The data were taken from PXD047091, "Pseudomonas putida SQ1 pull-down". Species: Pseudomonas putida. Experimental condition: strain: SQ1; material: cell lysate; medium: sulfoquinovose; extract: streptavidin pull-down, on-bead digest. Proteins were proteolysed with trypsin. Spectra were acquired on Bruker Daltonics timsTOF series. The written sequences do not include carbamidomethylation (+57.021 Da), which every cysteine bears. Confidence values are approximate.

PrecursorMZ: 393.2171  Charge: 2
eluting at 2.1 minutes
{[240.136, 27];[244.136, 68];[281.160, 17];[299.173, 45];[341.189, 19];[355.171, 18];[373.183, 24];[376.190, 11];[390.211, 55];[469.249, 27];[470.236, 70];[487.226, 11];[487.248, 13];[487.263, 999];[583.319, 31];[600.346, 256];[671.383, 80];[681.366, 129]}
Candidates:
1. NALPNTR (confident, 99%)
Molecular formula: C32H56N12O11
Monoisotopic mass: 784.4192 Da
Cleavages seen: 4 of 6
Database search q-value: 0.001
Precursor neutral mass: 784.420 Da
Residues whose order the peaks leave open: N5-R7
Marked peaks: 390.211 -> y3 +NTR; 487.263 -> y4 +P; 244.136 -> y4++; 600.346 -> y5 +L; 671.383 -> y6 +A; 299.173 -> b3 +NAL; 373.183 -> y3-NH3; 469.249 -> y4-H2O; 470.236 -> y4-NH3; 583.319 -> y5-NH3; 281.160 -> b3-H2O